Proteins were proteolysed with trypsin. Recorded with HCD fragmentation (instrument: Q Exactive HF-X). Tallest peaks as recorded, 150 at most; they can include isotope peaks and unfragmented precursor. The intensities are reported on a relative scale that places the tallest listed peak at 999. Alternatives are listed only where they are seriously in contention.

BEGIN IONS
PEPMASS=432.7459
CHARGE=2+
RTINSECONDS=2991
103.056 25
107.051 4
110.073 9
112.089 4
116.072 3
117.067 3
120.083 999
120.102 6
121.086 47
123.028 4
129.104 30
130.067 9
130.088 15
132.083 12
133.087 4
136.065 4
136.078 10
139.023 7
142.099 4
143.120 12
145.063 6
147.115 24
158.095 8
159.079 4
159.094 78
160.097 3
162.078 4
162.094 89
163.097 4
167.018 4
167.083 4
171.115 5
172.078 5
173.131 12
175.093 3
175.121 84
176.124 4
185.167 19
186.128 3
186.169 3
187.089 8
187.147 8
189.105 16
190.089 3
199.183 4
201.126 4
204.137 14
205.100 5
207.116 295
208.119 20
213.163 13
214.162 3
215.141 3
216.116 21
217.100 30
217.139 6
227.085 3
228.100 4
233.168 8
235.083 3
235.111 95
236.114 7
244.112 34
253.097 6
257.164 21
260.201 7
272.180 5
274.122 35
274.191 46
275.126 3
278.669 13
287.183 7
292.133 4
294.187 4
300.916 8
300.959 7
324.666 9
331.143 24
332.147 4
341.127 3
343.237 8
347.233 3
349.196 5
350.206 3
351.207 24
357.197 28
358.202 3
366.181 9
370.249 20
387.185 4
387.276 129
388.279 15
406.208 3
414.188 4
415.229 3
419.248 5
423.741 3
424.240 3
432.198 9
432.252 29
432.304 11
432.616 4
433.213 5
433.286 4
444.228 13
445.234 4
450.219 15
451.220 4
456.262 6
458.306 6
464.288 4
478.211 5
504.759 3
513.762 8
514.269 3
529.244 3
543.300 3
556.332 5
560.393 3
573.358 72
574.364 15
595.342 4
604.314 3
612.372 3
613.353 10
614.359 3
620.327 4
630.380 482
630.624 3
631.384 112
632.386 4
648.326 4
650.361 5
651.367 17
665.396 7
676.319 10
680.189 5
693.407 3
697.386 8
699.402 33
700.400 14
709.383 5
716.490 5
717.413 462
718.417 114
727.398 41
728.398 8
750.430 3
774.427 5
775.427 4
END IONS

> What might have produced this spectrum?
FSGWLVR, confident

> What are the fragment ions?
y1 (175.121), y2 (274.191), y3 (387.276), y4 (573.358), y4++ (287.183), y5 (630.380), y6 (717.413), b2 (235.111), b3 (292.133), b4 (478.211), y1-NH3 (158.095), y2-NH3 (257.164), y3-NH3 (370.249), y4-NH3 (556.332), y4-NH3++ (278.669), y5-NH3 (613.353), y6-H2O (699.402), y6-H2O++ (350.206), b2-H2O (217.100), b3-H2O (274.122), a2 (207.116), a4 (450.219), precursor-H2O++ (423.741), int(SG-CO) (117.067), int(SG) (145.063), int(LV-CO) (185.167), int(LV) (213.163), int(GW-CO) (216.116), int(GW) (244.112), int(SGW) (331.143), int(GWL) (357.197), int(SGWL) (444.228), Imm-R-NH3 (112.089), Imm-F (120.083), Imm-W (159.094), Imm-F iso1 (121.086), Imm-W iso1 (160.097), y1 iso1 (176.124), int(LV-CO) iso1 (186.169), a2 iso1 (208.119), b2 iso1 (236.114), b3-H2O iso1 (275.126), int(SGW) iso1 (332.147), int(GWL) iso1 (358.202), y3 iso1 (388.279), precursor-H2O++ iso1 (424.240), int(SGWL) iso1 (445.234), a4 iso1 (451.220), y4 iso1 (574.364), y5-NH3 iso1 (614.359), y5 iso1 (631.384), y5 iso2 (632.386), y6-H2O iso1 (700.400), y6 iso1 (718.417)

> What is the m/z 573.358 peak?
That's y4 at m/z 573.358, in other words the last 4 residues (WLVR), charge 1+.

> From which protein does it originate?
tRNA uridine(34) hydroxylase (trhO, A0A2R8A1M9, Carnobacterium divergens), residues 188 to 194 (other genes whose proteins hold it: 1).

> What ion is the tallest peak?
The peak at m/z 120.083 is Imm-F: the immonium ion of phenylalanine.